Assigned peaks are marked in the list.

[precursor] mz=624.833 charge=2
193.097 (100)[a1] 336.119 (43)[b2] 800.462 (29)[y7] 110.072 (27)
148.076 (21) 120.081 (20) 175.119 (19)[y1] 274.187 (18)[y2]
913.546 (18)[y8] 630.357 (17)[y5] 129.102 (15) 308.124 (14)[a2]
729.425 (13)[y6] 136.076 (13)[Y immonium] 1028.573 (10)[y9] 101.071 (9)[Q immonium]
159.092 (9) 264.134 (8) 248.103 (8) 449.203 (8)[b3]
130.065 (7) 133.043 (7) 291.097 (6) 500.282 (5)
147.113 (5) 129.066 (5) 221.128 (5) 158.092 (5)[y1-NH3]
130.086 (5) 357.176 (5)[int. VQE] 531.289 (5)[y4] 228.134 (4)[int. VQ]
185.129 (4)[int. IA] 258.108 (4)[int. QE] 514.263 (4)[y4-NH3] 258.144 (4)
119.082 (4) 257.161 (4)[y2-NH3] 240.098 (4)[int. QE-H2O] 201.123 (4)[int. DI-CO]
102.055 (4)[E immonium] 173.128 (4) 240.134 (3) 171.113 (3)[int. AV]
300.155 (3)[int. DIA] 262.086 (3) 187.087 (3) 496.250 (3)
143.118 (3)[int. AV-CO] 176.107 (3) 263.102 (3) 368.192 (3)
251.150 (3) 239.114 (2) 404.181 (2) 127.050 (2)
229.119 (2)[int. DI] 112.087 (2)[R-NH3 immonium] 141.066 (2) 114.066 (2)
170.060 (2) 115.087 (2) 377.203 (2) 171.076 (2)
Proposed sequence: (cam)-YDIAVVQEVR - very likely
Molecular formula: C55H89N15O18
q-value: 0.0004
From protein: Deoxyribonuclease-1 (Dnase1, P21704)
Organism: Rattus norvegicus

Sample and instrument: This one is from Rattus norvegicus. Recorded for this sample: method: nanoLC-MS/MS, data-dependent acquisition, label-free. Digest: trypsin.